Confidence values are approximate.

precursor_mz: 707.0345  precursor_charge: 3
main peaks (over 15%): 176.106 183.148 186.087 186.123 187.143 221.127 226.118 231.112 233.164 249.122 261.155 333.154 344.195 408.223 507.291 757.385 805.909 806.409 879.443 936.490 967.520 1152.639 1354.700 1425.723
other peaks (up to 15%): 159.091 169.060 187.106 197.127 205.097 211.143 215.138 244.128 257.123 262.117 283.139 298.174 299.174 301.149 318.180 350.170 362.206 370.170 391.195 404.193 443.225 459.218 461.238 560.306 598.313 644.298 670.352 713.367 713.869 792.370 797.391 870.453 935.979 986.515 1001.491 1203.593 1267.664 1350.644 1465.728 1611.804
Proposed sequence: FTLFGQASDGKPISYVFNK
Chance of being right: 0.99
Modified residues: none; Chemical formula: C100H147N23O28; Theoretical neutral mass: 2118.0786 Da; Precursor mass error: +1.5 ppm; Bond coverage: 14 of 18; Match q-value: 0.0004; Residues whose order the peaks leave open: G5-Q6, G10-K11, P12-I13, N18-K19
Peak identities:
  261.155 y2
  408.223 y3
  507.291 y4
  670.352 y5
  757.385 y6
  967.520 y8
  1152.639 y10
  1267.664 y11
  1354.700 y12
  1425.723 y13
  713.367 y13²⁺
  805.909 y15²⁺
  879.443 y16²⁺
  935.979 y17²⁺
  986.515 y18²⁺
  249.122 b2
  362.206 b3
  244.128 y2-NH3
  391.195 y3-NH3
  797.391 y15-NH3²⁺
  231.112 b2-H2O
  344.195 b3-H2O
  221.127 a2
  183.148 internal-PI-CO
  186.087 internal-GQ
  186.123 internal-GK
  187.143 internal-TL-CO
  197.127 internal-TL-H2O
  205.097 internal-FG
  211.143 internal-PI
  215.138 internal-TL
  257.123 internal-GQA
  262.117 internal-FN
  298.174 internal-PIS
  301.149 internal-DGK
  318.180 internal-LFG
  333.154 internal-FGQ
  350.170 internal-SYV
  404.193 internal-FGQA
  461.238 internal-PISY
  560.306 internal-PISYV
  713.869 y13²⁺ 13C
  806.409 y15²⁺ 13C

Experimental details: Enzymatic digestion was performed using trypsin. Spectra from Q Exactive.